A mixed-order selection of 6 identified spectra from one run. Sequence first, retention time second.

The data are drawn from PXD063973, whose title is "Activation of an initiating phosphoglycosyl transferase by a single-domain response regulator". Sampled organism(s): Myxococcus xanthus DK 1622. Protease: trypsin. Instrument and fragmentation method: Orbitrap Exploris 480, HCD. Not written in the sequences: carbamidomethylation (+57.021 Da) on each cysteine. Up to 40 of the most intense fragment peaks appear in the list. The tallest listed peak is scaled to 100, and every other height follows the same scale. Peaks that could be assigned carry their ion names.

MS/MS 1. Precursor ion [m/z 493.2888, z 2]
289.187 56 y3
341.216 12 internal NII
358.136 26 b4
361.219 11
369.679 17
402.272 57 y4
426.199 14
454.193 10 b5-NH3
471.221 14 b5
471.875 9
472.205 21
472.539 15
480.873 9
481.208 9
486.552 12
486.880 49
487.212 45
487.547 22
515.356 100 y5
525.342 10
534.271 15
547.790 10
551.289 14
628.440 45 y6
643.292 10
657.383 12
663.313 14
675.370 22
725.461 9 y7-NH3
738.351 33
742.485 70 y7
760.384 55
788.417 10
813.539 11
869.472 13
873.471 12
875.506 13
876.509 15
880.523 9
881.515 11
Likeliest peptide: DGANIIIAAK, probability 99%
Elution time: 20.9 minutes

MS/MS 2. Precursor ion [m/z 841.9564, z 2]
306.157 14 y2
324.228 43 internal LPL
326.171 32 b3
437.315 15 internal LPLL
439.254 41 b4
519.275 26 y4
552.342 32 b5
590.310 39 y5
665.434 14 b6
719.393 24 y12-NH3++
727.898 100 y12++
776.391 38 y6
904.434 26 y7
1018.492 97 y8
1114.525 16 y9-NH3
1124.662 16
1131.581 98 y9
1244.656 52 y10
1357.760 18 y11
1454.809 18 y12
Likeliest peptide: DLPLLLNQWANVMR, probability 99%
Elution time: 43.0 minutes

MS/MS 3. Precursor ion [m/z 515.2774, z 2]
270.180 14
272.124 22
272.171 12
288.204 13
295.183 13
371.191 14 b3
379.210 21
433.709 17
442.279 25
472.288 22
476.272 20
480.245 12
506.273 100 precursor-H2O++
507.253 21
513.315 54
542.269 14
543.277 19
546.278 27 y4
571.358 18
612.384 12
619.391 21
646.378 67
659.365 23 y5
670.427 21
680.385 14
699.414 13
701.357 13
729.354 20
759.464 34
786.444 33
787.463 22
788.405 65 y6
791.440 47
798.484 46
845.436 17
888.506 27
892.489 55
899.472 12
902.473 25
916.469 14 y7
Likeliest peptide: LQELGWQR, probability 85% or HTGDFAILR, probability 10%
More than one peptide fits the precursor and some of the fragments.
Elution time: 20.5 minutes

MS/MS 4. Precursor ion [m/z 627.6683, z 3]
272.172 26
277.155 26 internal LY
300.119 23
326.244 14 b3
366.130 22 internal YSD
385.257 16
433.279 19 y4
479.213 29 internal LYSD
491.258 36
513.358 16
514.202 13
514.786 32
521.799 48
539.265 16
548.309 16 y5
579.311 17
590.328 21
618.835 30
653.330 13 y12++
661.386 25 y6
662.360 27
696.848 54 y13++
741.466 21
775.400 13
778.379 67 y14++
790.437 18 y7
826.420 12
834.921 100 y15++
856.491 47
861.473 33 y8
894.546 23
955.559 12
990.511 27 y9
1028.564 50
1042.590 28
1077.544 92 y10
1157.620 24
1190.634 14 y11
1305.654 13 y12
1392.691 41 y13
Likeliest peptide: LVLYSDISEAELDGKTK, probability 99%
Elution time: 25.8 minutes

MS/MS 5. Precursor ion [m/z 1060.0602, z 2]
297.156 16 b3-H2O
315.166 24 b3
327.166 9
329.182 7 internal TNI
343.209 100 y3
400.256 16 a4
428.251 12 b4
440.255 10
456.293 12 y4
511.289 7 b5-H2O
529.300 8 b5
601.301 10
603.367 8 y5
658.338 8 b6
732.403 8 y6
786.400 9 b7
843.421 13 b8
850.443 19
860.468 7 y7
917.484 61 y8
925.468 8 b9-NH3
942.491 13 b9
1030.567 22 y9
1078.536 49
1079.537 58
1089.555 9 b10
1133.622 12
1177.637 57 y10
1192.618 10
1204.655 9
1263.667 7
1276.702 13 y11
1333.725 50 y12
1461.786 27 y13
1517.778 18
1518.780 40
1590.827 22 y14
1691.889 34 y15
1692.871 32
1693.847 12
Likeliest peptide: VTNITEQGVFIGQEFIPAR, probability 99%
Elution time: 33.8 minutes

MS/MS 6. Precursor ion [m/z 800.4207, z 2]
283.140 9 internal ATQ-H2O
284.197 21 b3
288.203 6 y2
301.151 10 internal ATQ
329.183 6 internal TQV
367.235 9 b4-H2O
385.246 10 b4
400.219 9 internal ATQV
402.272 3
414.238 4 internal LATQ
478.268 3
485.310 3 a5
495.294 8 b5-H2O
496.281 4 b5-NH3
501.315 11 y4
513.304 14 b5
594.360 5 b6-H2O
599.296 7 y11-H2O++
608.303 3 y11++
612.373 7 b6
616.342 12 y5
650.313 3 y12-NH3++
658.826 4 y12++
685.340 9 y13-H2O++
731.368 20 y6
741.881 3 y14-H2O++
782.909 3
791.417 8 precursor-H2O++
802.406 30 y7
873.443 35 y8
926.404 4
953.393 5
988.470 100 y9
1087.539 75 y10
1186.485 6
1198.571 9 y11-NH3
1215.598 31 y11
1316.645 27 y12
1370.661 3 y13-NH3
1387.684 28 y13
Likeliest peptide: VLATQVDAADDNVLR, probability 99%
Elution time: 22.6 minutes